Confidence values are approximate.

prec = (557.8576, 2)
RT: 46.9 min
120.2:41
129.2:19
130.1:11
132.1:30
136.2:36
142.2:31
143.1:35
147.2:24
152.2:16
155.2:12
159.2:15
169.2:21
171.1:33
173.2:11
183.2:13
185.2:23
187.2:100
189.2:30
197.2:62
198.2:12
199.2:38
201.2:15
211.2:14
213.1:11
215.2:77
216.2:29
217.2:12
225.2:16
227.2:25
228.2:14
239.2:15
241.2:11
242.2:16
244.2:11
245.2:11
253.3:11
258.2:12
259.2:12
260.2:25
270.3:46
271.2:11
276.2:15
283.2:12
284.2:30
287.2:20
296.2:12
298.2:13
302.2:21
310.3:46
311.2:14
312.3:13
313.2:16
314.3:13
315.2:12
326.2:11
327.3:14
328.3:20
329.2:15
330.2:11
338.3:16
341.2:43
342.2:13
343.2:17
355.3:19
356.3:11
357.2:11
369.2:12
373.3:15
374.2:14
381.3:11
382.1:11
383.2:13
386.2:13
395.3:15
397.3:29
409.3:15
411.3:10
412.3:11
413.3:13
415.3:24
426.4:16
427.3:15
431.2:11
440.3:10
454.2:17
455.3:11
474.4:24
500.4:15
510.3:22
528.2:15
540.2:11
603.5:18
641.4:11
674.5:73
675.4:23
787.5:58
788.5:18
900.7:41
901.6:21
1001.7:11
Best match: LTLLAETLLK (99%)
Modifications: none | Calculated mass: 1113.7009 Da | Precursor mass error: -0.2 ppm | Backbone bonds with an ion: 9 of 9 | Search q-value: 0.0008 | Source protein: Paraplegin (410289, A0A7M7GRX6) | Observed mass: 1113.701 Da
Ions assigned: y1-H2O = 129.2; y1 = 147.2; a2 = 187.2; b2-H2O = 197.2; b2 = 215.2; y2 = 260.2; b3-H2O = 310.3; b3 = 328.3; y3 = 373.3; y4 = 474.4; y5 = 603.5; b6 = 641.4; y6 = 674.5; y6 iso1 = 675.4; y7 = 787.5; y7 iso1 = 788.5; y8 = 900.7; y8 iso1 = 901.6; y9 = 1001.7

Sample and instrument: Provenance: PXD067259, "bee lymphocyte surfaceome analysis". Species sampled: Apis mellifera. The sample: material: hemocytes; extract: cell-surface tryptic shaving peptides. Protein digestion was performed with trypsin. The instrument was Orbitrap Exploris 240, and the fragmentation method was HCD. Fragment m/z values are accurate only to about 0.5.